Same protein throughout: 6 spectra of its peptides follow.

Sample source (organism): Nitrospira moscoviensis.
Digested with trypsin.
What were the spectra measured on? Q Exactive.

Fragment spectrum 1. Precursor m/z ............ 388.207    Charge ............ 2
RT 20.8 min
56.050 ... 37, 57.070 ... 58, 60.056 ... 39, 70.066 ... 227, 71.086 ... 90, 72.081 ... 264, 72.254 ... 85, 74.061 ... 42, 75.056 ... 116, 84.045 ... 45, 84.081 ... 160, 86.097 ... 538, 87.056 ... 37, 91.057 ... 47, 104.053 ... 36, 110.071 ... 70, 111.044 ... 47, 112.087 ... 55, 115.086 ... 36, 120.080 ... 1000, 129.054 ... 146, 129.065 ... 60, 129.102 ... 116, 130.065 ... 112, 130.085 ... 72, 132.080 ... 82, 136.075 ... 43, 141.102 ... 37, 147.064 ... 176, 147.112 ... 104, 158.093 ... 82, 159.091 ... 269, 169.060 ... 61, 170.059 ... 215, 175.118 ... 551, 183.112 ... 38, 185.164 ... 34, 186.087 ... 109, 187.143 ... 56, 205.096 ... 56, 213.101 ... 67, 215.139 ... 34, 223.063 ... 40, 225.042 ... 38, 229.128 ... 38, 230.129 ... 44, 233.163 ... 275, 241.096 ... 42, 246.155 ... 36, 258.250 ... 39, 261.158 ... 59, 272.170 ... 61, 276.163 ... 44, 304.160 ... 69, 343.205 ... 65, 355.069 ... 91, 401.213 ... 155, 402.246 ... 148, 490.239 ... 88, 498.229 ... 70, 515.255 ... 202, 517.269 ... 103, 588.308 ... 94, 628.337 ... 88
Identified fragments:
* 175.118 = y1
* 246.155 = y2
* 343.205 = y3
* 628.337 = y6
* 205.096 = b2
* 304.160 = b3
* 158.093 = y1-NH3
* 229.128 = y2-NH3
* 70.066 = imm. P
* 72.081 = imm. V
* 84.045 = imm. E-H2O
* 112.087 = imm. R-NH3
* 120.080 = imm. F
Top candidate: FGVEPAR, almost certain

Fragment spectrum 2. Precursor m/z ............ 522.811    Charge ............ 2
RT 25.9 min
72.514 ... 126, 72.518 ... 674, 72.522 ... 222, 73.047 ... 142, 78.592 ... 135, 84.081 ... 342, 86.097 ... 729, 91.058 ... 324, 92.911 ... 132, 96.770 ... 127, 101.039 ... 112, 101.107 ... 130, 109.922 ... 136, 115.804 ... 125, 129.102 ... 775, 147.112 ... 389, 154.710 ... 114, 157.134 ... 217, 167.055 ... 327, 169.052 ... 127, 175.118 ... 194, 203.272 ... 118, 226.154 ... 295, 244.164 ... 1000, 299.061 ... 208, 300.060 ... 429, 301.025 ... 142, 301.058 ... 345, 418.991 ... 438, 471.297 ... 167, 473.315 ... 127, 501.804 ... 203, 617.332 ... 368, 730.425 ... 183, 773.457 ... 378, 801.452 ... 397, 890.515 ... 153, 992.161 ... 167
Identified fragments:
* 147.112 = y1
* 244.164 = y2
* 617.332 = b5
* 730.425 = b6
* 801.452 = b7
* 129.102 = y1-H2O
* 226.154 = y2-H2O
* 773.457 = a7
* 84.081 = imm. K-NH3
* 86.097 = imm. L/I
* 101.107 = imm. K
Top candidate: IREAFIAPK, almost certain

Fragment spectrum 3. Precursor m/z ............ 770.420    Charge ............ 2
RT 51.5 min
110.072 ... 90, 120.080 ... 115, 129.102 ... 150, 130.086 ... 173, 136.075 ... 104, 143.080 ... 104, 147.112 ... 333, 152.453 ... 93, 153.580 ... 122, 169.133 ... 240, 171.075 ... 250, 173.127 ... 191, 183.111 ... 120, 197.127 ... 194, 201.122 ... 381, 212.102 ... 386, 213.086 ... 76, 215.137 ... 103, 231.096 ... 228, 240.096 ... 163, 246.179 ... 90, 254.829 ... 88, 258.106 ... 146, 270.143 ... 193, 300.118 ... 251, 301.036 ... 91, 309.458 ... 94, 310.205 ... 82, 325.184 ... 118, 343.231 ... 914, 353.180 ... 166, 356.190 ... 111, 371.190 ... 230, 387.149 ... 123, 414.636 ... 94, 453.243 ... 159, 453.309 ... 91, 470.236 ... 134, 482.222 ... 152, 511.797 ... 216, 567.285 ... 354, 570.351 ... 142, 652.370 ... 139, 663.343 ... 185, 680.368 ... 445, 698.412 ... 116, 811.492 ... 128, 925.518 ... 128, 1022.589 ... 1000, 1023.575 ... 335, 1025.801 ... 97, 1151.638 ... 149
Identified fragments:
* 147.112 = y1
* 246.179 = y2
* 343.231 = y3
* 570.351 = y5
* 698.412 = y6
* 811.492 = y7
* 1022.589 = y9
* 511.797 = y9 2+
* 1151.638 = y10
* 201.122 = b2
* 129.102 = y1-H2O
* 130.086 = y1-NH3
* 183.111 = b2-H2O
* 270.143 = b3-H2O
* 371.190 = b4-H2O
* 173.127 = a2
* 169.133 = int. PV-CO
* 197.127 = int. PV
* 212.102 = int. PN
* 213.086 = int. TE-H2O
* 231.096 = int. TE
* 325.184 = int. PNL
* 356.190 = int. NLQ
* 453.243 = int. PNLQ
* 567.285 = int. PNLQN
* 680.368 = int. PNLQNI
Top candidate: LSSTEPNLQNIPVK, almost certain

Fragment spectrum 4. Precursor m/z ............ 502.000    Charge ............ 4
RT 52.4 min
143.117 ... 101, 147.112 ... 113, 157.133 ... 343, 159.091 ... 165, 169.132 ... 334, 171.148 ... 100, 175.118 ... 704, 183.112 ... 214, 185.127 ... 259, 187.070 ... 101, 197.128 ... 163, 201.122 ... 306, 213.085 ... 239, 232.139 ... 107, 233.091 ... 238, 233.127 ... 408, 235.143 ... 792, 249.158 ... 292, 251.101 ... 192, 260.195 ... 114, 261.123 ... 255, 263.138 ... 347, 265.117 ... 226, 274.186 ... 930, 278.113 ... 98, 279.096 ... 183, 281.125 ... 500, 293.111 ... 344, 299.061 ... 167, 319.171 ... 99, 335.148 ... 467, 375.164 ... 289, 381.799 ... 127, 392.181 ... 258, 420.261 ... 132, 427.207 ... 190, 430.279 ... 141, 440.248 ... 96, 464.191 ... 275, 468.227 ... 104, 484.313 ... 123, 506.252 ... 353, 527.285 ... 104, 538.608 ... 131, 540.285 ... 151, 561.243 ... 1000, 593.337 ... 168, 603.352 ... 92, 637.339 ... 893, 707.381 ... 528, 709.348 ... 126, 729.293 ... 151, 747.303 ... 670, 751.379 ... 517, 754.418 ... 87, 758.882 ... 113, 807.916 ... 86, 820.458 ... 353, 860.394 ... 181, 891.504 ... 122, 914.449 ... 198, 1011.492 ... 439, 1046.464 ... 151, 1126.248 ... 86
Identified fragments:
* 175.118 = y1
* 335.148 = y2
* 464.191 = y3
* 561.243 = y4
* 281.125 = y4 2+
* 747.303 = y6
* 860.394 = y7
* 1046.464 = y8
* 709.348 = y11 2+
* 758.882 = y12 2+
* 506.252 = y12 3+
* 538.608 = y13 3+
* 392.181 = b3
* 729.293 = y6-H2O
* 249.158 = a2
* 440.248 = int. DPVK
* 754.418 = int. PVKDKW
* 159.091 = imm. W
Top candidate: IYDPVKDKWIGEPEC[Carbamidomethyl]R, almost certain
Likely interfering peptide: VYEVPYNPLHDR/3 at m/z 501.25, with b2 263.138, y3 427.207, y4 540.285, y5 637.339, y6 751.379, y7 914.449, y8 1011.492

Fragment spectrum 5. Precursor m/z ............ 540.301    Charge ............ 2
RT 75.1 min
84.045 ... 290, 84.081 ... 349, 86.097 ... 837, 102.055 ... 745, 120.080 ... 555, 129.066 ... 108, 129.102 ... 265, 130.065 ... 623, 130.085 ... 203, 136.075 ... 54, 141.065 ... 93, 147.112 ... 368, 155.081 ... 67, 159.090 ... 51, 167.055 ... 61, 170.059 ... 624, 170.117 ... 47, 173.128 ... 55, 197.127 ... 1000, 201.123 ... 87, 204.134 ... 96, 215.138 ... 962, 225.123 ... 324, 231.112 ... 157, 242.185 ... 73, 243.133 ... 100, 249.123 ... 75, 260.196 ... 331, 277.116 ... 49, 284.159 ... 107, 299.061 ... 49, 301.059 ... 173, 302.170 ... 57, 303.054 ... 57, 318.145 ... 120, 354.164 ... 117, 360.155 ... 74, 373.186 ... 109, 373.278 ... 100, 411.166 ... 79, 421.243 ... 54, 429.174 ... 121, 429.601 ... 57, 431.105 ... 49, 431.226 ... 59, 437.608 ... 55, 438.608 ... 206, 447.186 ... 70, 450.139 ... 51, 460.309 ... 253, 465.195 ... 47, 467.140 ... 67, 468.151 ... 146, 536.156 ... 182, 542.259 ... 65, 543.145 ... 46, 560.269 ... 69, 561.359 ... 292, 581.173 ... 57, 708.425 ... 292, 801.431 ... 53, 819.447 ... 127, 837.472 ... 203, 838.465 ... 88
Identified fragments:
* 147.112 = y1
* 260.196 = y2
* 373.278 = y3
* 460.309 = y4
* 561.359 = y5
* 708.425 = y6
* 837.472 = y7
* 243.133 = b2
* 129.102 = y1-H2O
* 130.085 = y1-NH3
* 242.185 = y2-H2O
* 819.447 = y7-H2O
* 225.123 = b2-H2O
* 354.164 = b3-H2O
* 102.055 = a1
* 215.138 = a2
* 173.128 = int. SL-CO
* 201.123 = int. SL
* 231.112 = int. FT-H2O
* 249.123 = int. FT
* 277.116 = int. EF
* 284.159 = int. TSL-H2O
* 302.170 = int. TSL
* 465.195 = int. EFTS
* 84.045 = imm. E-H2O
* 84.081 = imm. K-NH3
* 86.097 = imm. L/I
* 120.080 = imm. F
Top candidate: ELEFTSLLK, almost certain

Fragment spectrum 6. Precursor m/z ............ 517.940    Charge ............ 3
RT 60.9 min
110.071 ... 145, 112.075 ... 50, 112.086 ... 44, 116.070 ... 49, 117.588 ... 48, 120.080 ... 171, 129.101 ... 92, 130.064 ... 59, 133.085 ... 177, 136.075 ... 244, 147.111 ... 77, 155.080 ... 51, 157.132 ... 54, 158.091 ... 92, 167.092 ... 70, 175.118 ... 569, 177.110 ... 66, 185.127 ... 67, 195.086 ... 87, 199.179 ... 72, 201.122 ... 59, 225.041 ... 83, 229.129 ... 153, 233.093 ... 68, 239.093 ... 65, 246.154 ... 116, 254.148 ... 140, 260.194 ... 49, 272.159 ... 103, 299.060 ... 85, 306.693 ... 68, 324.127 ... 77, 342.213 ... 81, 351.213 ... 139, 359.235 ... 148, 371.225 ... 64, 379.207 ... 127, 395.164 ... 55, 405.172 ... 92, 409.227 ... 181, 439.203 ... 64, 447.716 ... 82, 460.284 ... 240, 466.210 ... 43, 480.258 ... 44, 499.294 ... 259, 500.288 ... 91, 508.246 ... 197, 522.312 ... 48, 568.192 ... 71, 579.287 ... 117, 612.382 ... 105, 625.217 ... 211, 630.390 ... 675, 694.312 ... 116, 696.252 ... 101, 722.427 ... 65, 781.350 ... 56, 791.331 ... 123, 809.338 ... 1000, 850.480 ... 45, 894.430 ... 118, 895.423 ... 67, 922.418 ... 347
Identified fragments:
* 175.118 = y1
* 246.154 = y2
* 359.235 = y3
* 460.284 = y4
* 630.390 = y6
* 185.127 = b2
* 379.207 = b4
* 508.246 = b5
* 579.287 = b6
* 694.312 = b7
* 809.338 = b8
* 405.172 = b8 2+
* 922.418 = b9
* 158.091 = y1-NH3
* 229.129 = y2-NH3
* 342.213 = y3-NH3
* 499.294 = y5-H2O
* 612.382 = y6-H2O
* 306.693 = y6-H2O 2+
* 791.331 = b8-H2O
* 157.132 = a2
* 351.213 = a4
* 894.430 = a9
* 167.092 = int. GH-CO
* 195.086 = int. GH
* 254.148 = int. IGT-H2O
* 272.159 = int. IGT
* 324.127 = int. GHE
* 395.164 = int. AGHE
* 110.071 = imm. H
* 112.086 = imm. R-NH3
Top candidate: LAGHEADDIIGTLAR, almost certain
Likely interfering peptide: MEQAEIQSLLPHR/3 at m/z 517.93, with y3 409.227, y4 522.312, y6 722.427, y7 850.480

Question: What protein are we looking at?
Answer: DNA polymerase I (polA, A0A0K2GIU7).

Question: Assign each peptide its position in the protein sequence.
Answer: LAGHEADDIIGTLAR (104-118), IYDPVKDKWIGEPECR (146-161), FGVEPAR (164-170), ELEFTSLLK (270-278), LSSTEPNLQNIPVK (615-628), IREAFIAPK (635-643).

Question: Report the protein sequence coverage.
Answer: Covered residues: 70/878 (8%).